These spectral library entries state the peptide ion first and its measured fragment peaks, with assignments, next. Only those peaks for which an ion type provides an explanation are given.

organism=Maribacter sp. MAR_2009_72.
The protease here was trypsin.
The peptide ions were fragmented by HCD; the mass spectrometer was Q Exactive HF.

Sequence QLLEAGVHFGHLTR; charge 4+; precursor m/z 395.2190
110.071; 999 "imm H"
120.081; 308 "imm F"
129.066; 91 "internal AG"
175.119; 257 "y1+"
187.144; 97 "internal LT-CO"
197.128; 600 "internal LT-H2O"
214.155; 179 "a2+"
215.138; 349 "internal LT"
224.139; 277 "b2-H2O+"
237.134; 57 "internal VH"
243.132; 200 "internal LE"
257.139; 118 "internal HF-CO"
263.658; 204 "y4++"
276.168; 335 "y2+"
285.135; 175 "internal HF"
289.823; 285 "y7+++"
292.169; 112 "y5++"
294.155; 91 "internal GVH"
337.223; 179 "b3-H2O+"
341.855; 114 "y9+++"
342.153; 75 "internal HFG"
365.194; 74 "internal AGVH"
365.531; 93 "y10+++"
365.701; 221 "y6++"
389.250; 471 "y3+"
390.716; 157 "p-H2O++++"
390.967; 76 "p-NH3++++"
415.730; 89 "b8-H2O++"
434.232; 957 "y7++"
466.263; 170 "b4-H2O+"
483.765; 77 "y8++"
512.280; 215 "y9++"
526.313; 116 "y4+"
538.792; 56 "y10-H2O++"
547.796; 459 "y10++"
583.331; 591 "y5+"
594.326; 256 "b6-H2O+"
603.312; 176 "y11-H2O++"
612.316; 177 "y11++"
730.398; 684 "y6+"
867.457; 158 "y7+"
Certainty: high